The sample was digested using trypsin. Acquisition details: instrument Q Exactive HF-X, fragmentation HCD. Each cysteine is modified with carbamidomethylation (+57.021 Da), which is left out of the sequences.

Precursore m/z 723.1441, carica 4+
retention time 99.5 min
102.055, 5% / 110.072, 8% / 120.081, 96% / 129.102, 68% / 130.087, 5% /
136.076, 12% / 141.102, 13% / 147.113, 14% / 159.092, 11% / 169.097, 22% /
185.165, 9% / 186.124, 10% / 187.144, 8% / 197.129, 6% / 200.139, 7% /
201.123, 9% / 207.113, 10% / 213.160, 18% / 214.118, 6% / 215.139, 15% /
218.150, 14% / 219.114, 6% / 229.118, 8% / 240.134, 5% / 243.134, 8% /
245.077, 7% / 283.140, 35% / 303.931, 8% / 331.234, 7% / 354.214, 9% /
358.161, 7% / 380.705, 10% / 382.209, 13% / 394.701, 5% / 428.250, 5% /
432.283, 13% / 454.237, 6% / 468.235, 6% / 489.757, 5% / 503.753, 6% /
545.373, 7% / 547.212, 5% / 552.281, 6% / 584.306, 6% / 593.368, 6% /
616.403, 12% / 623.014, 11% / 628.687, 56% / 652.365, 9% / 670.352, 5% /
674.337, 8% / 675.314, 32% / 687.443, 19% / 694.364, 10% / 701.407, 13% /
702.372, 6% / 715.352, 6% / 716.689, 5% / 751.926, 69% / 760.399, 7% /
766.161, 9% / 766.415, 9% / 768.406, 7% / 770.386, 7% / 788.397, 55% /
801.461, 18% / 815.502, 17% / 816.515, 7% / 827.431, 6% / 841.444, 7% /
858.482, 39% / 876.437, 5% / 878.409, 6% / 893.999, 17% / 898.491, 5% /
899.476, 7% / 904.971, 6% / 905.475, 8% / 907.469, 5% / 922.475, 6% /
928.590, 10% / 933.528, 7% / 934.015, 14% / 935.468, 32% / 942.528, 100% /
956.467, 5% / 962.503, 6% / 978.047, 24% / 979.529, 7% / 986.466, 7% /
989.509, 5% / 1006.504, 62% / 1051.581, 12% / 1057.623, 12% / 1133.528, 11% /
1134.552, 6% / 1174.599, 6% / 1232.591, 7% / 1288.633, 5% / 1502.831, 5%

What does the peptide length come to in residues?
Residues: 27.

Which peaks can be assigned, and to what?
147.11	y1
218.15	y2
331.23	y3
432.28	y4
545.37	y5
616.40	y6
687.44	y7
815.50	y8
928.59	y9
1057.62	y10
593.37	y11++
701.41	y13++
1502.83	y14
751.93	y14++
801.46	y15++
858.48	y16++
894.00	y17++
942.53	y18++
628.69	y18+++
978.05	y19++
652.37	y19+++
1051.58	y20++
428.25	b4
675.31	b6
788.40	b7
394.70	b7++
935.47	b8
468.24	b8++
1006.50	b9
503.75	b9++
552.28	b10++
1174.60	b11
1288.63	b12
694.36	b13++
129.10	y1-H2O
130.09	y1-NH3
200.14	y2-H2O
201.12	y2-NH3
933.53	y18-H2O++
934.02	y18-NH3++
141.10	b3-H2O++
770.39	b7-H2O
760.40	a7
907.47	a8
169.10	internal AP
186.12	internal NV-CO
187.14	internal LT-CO
197.13	internal LT-H2O
214.12	internal NV
215.14	internal LT
219.11	internal FA
240.13	internal APA
243.13	internal EI
283.14	internal PAN
382.21	internal PANV
102.06	immonium E
120.08	immonium F

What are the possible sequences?
- KLGESCIFAPANVTSEKEIQAALTLAK	almost certain, 99%

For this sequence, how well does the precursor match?
Error +5.4 ppm vs. calculated m/z 723.1402.